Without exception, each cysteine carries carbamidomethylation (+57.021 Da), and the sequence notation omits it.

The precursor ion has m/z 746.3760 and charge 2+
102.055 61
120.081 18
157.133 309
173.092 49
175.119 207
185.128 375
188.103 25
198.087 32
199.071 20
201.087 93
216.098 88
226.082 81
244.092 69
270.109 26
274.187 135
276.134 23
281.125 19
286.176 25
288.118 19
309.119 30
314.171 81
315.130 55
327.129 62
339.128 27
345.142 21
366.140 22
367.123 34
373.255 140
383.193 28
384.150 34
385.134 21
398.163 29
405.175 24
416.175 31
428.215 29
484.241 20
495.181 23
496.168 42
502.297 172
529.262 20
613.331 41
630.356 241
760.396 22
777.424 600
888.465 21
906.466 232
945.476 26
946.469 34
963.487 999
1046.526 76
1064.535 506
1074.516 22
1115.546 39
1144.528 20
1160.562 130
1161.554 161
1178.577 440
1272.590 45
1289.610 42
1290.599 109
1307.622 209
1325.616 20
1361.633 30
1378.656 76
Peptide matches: {"LAENTGEFQEVVR": "firm"}
Calculated mass: 1490.7365 Da | Mass error: +0.6 ppm | Explained intensity: 92% | Cleavages seen: 12 of 12 | Measured neutral mass: 1490.737 Da
Annotation: [(102.055, "imm(E)"), (120.081, "imm(F)"), (157.133, "a2"), (173.092, "int(AE-CO)"), (175.119, "y1"), (185.128, "b2"), (188.103, "int(NT-CO)"), (198.087, "int(NT-H2O)"), (201.087, "int(AE)"), (216.098, "int(NT)"), (226.082, "int(EN-H2O)"), (244.092, "int(EN)"), (270.109, "int(TGE-H2O)"), (274.187, "y2"), (276.134, "int(FQ)"), (286.176, "a3"), (288.118, "int(TGE)"), (314.171, "b3"), (315.130, "int(AEN)"), (327.129, "int(ENT-H2O)"), (345.142, "int(ENT)"), (373.255, "y3"), (405.175, "int(EFQ)"), (416.175, "int(AENT)"), (428.215, "b4"), (502.297, "y4"), (529.262, "b5"), (613.331, "y5-NH3"), (630.356, "y5"), (760.396, "y6-NH3"), (777.424, "y6"), (906.466, "y7"), (945.476, "y8-H2O"), (946.469, "y8-NH3"), (963.487, "y8"), (1046.526, "y9-H2O"), (1064.535, "y9"), (1160.562, "y10-H2O"), (1161.554, "y10-NH3"), (1178.577, "y10"), (1289.610, "y11-H2O"), (1290.599, "y11-NH3"), (1307.622, "y11"), (1361.633, "y12-NH3"), (1378.656, "y12")]

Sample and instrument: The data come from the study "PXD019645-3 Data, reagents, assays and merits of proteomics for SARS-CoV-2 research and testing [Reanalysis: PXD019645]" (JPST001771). The study provides deep proteomes of cell line models used in SARS-CoV-2 research (Calu-3, Caco-2, ACE2-transfected A549, Vero E6) and follows proteome changes upon SARS-CoV-2 infection of Vero E6 cells. It also builds spectral libraries for DIA and PRM assays of viral proteins. The digestion used trypsin. Data were collected on Orbitrap Fusion Lumos.